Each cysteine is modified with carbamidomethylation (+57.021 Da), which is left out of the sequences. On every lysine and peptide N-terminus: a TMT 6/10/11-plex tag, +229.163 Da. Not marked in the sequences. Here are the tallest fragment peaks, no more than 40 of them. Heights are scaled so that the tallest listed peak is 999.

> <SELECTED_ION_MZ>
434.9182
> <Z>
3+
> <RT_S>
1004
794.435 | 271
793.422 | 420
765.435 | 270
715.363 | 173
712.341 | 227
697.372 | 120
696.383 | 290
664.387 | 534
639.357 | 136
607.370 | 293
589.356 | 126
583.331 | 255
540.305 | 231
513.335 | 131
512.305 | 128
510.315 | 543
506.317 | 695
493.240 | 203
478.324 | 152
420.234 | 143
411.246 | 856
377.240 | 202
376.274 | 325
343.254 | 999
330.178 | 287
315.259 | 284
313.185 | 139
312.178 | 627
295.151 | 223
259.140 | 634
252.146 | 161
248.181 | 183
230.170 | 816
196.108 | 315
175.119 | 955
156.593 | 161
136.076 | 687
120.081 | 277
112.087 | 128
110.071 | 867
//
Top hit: IYTGEVVHR [secure]
PTMs: only the fixed ones
Precursor mass error: +2.5 ppm
Cleavages seen: 8 of 8
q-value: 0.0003
Source protein: Plexin domain-containing protein 2 (PLXDC2, Q6UX71)
Location: 183-191
Protein's organism: Homo sapiens
Fragment ions:
175.119  y(1)+
312.178  y(2)+
156.593  y(2)++
411.246  y(3)+
510.315  y(4)+
639.357  y(5)+
696.383  y(6)+
343.254  b(1)+
506.317  b(2)+
607.370  b(3)+
664.387  b(4)+
295.151  y(2)-NH3+
589.356  b(3)-H2O+
315.259  a(1)+
478.324  a(2)+
110.071  H immonium
112.087  R-NH3 immonium
136.076  Y immonium
230.170  cleaved tag

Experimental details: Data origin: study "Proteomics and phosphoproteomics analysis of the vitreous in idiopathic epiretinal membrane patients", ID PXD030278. The sample derives from Homo sapiens. Experimental condition: material: vitreous humor. Peptides were generated by digestion with trypsin. For these measurements the instrument was Orbitrap Exploris 480 and fragmentation was done by HCD.